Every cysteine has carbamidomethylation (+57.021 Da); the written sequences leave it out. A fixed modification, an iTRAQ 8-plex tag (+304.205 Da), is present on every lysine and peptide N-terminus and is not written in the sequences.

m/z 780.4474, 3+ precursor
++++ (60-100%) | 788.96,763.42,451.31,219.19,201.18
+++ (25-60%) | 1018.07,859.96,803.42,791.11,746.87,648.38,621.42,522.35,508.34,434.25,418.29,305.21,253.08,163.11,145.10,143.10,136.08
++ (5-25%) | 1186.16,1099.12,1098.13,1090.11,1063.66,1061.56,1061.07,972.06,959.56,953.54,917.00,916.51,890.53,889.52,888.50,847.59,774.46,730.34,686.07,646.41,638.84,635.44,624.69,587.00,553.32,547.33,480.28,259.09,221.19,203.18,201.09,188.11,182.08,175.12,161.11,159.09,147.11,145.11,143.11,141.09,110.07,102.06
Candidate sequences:
1. EITDLREDTDLILGK	very high
Mods: only the fixed ones
Formula: C88[13C]14H175N25[15N]2O34
Monoisotopic mass: 2338.3205 Da
Backbone bonds with an ion: 10 of 14
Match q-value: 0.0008
Fragment annotation: y1 +K 451.31, y2 +G 508.34, y3 +L 621.42, y5 +LI 847.59, y7 +TD 1063.66, y11++ 788.96, y14++ +ITD 953.54, b1 +E 434.25, b2 +I 547.33, b3 +T 648.38, b4 +D 763.42, b8++ 638.84, b10++ +TD 746.87, b11++ +L 803.42, b12++ +I 859.96, b13++ +L 916.51, y13-NH3++ 888.50, immonium E 102.06, intact tag 305.21

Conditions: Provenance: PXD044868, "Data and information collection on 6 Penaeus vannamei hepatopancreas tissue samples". The sample derives from Penaeus vannamei. The sample: material: hepatopancreas; treatment: white spot syndrome virus infection; time: 12 h post infection. Proteolysis: trypsin. Acquisition was done on Q Exactive HF.